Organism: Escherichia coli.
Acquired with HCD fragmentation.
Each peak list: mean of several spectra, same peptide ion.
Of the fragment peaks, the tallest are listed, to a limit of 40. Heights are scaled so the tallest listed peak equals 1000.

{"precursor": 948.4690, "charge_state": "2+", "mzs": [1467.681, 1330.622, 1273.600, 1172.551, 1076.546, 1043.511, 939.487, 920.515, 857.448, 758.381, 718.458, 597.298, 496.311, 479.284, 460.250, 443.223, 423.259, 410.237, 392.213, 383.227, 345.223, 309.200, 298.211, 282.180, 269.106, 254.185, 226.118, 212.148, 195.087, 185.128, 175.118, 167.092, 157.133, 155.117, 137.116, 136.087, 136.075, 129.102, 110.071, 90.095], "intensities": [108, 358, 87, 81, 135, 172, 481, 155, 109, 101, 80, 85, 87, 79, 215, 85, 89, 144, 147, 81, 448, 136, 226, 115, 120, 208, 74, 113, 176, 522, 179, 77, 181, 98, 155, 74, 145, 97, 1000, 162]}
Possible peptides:
#1 ALLMHGTEGEVYANPQR(+10) (confidence 0.99)
Modifications: a heavy SILAC label on R17
Fragment annotation:
110.071  imm. H
136.075  imm. Y
157.133  a2
167.092  int(HG-CO)
185.128  b2
195.087  int(HG)
226.118  int(PQ)
269.106  int(MH)
298.211  b3
410.237  y3
758.381  y6
857.448  y7
1043.511  y9
1172.551  y10
1273.600  y11
1330.622  y12
1467.681  y13